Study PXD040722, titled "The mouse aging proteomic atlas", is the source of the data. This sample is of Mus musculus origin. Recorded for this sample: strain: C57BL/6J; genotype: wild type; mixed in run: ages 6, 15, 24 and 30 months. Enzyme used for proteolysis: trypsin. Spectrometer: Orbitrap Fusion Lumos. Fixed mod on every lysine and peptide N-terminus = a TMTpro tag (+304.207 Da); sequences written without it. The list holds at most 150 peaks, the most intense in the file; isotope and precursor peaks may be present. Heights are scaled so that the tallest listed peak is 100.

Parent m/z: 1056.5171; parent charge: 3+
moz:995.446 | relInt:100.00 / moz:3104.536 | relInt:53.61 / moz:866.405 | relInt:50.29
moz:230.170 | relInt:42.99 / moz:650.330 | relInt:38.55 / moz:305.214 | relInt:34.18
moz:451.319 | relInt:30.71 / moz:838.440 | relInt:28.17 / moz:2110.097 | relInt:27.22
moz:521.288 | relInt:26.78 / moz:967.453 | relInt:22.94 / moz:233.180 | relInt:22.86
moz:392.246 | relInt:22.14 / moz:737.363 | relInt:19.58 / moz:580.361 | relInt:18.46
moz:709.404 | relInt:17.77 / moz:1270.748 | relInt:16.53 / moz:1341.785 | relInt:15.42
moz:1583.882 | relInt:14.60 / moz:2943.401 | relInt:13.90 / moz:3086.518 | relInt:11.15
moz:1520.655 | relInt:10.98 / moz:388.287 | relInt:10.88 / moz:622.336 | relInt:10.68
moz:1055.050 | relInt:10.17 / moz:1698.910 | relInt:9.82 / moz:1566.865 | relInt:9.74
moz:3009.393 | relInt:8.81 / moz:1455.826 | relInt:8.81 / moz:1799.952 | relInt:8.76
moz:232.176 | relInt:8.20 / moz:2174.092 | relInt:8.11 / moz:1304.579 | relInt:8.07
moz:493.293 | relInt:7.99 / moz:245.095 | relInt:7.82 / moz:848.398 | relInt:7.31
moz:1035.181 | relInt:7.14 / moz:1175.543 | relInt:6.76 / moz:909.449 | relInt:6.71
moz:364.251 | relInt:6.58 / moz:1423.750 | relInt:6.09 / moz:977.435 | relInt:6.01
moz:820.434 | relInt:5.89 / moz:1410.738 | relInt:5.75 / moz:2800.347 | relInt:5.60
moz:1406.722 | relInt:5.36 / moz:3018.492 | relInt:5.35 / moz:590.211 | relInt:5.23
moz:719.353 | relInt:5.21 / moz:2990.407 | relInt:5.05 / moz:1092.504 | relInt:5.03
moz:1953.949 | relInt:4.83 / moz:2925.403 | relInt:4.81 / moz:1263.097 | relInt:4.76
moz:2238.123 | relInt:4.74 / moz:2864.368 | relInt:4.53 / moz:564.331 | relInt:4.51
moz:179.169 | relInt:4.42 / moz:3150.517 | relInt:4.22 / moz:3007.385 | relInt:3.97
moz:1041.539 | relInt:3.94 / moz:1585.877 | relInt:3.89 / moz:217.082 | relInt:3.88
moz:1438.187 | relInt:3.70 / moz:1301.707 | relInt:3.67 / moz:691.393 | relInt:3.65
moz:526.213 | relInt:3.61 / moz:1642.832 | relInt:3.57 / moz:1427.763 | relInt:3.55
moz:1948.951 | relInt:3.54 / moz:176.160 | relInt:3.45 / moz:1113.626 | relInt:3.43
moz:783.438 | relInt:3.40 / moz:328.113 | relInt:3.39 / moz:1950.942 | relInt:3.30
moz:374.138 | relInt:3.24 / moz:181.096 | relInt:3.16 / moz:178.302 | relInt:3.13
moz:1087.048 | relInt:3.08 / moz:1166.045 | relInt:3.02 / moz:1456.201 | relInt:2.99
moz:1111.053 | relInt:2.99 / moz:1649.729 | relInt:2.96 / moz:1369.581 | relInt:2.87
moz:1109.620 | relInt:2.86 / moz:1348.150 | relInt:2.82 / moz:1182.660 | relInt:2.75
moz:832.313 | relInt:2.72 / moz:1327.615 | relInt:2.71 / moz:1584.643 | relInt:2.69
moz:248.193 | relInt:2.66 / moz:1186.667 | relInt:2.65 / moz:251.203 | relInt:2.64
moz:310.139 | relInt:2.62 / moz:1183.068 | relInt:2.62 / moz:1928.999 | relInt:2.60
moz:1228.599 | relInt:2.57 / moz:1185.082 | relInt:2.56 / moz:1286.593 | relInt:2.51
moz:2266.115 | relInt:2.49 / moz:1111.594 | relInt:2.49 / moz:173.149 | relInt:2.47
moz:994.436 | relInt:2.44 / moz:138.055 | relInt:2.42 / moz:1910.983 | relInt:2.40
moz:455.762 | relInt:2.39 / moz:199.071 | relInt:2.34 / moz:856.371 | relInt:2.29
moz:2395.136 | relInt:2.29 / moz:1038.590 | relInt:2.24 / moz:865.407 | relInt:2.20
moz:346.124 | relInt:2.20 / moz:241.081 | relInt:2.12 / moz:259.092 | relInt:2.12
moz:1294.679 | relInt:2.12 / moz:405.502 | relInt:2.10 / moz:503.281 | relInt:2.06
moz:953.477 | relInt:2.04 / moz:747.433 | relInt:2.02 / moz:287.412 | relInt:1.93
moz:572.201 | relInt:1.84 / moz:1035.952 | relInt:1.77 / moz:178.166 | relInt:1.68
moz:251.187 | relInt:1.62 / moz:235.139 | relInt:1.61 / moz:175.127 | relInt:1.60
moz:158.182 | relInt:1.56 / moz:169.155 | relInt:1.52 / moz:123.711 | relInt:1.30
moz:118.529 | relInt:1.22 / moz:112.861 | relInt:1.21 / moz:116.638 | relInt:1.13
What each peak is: 451.319: y(1) +K | 580.361: y(2) +E | 709.404: y(3) +E | 838.440: y(4) +E | 1270.748: y(5) +K | 1341.785: y(6) +A | 1455.826: y(7) +N | 1583.882: y(8) +Q | 1698.910: y(9) +D | 1799.952: y(10) +T | 1928.999: y(11) +E | 1087.048: y(13)^2 +PM(ox) | 392.246: b(1) +S | 521.288: b(2) +E | 650.330: b(3) +E | 737.363: b(4) +S | 866.405: b(5) +E | 995.446: b(6) +E | 1092.504: b(7) +P | 1584.643: b(11) | 691.393: y(3)-H2O | 820.434: y(4)-H2O | 1566.865: y(8)-NH3 | 783.438: y(8)-H2O^2 | 1910.983: y(11)-H2O | 1055.050: y(13)-CH4SO^2 | 2238.123: y(14)-CH4SO | 503.281: b(2)-H2O | 719.353: b(4)-H2O | 848.398: b(5)-H2O | 977.435: b(6)-H2O | 1175.543: b(8)-CH4SO | 1304.579: b(9)-CH4SO | 1520.655: b(11)-CH4SO | 2395.136: b(16)-CH4SO | 364.251: a(1) | 493.293: a(2) | 622.336: a(3) | 967.453: a(6) | 1035.181: prec-CH4SO^3 | 199.071: internal ES-H2O | 217.082: internal ES | 241.081: internal EE-H2O | 245.095: internal PM(ox) | 259.092: internal EE | 328.113: internal EES-H2O | 346.124: internal EES | 374.138: internal EPM(ox) | 590.211: internal PM(ox)ETD | 747.433: internal NAKE | 305.214: tag ion
Peptide matches: {"SEESEEPM(ox)ETDQNAKEEEK": "near certain"}
Molecular formula: C112[13C]21H214N26[15N]6O53S
Theoretical neutral mass: 3166.5281 Da
Cleavages seen: 18 of 18
Protein match: Heat shock 70 kDa protein 4 (Hspa4, Q61316)
Protein's organism: Mus musculus
Measured neutral mass: 3166.529 Da
Residues whose order the peaks leave open: none